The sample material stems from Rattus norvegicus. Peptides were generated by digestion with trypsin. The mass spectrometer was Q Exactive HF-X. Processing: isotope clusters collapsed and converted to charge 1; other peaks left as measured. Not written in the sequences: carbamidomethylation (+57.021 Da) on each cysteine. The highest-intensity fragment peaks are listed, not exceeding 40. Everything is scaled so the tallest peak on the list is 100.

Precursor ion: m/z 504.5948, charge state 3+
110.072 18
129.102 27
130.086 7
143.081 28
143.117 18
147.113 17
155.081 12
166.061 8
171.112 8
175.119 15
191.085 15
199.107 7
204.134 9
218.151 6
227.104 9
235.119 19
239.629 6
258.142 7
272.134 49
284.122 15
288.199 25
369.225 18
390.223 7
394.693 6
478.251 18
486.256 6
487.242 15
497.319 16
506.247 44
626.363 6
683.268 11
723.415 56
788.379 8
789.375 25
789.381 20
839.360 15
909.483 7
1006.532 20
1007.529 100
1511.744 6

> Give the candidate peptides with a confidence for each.
  RDPHPGEPEKPPR, firm

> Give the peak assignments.
110.07 (Imm-H) | 175.12 (y(1)) | 272.13 (b(2)) | 284.12 (PGE internal) | 369.23 (y(3)) | 478.25 (a(4)) | 497.32 (y(4)) | 506.25 (b(4)) | 626.36 (y(5)) | 723.42 (y(6)) | 909.48 (y(8)) | 1006.53 (y(9))